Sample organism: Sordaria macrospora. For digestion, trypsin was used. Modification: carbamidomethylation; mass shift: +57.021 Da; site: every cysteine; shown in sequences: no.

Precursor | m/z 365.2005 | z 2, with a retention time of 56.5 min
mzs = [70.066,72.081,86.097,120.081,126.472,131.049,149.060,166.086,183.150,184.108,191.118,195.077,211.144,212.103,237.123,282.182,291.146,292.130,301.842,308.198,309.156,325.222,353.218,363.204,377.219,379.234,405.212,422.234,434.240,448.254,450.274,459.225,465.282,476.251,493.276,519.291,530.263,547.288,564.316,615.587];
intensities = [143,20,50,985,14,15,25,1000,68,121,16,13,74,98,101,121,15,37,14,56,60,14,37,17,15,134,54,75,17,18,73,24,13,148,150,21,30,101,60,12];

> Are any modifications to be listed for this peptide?
No, none to report.

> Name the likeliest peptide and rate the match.
NPPLAAF (prob. 0.98)

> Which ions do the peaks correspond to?
m/z 70.07: imm(P)
m/z 86.10: imm(L/I)
m/z 120.08: imm(F)
m/z 166.09: y1
m/z 183.15: internal-PL-CO
m/z 184.11: a2
m/z 195.08: b2-NH3
m/z 211.14: internal-PL
m/z 212.10: b2
m/z 237.12: y2
m/z 282.18: internal-PLA
m/z 291.15: b3-H2O
m/z 292.13: b3-NH3
m/z 308.20: internal-PPL
m/z 309.16: b3
m/z 353.22: internal-PLAA
m/z 379.23: internal-PPLA
m/z 405.21: b4-NH3
m/z 450.27: internal-PPLAA
m/z 465.28: a5
m/z 476.25: b5-NH3
m/z 493.28: b5
m/z 547.29: b6-NH3
m/z 564.32: b6

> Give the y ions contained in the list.
y1 and y2.

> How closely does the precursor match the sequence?
By calculation the m/z is 365.2001, which means an error of +1.0 ppm.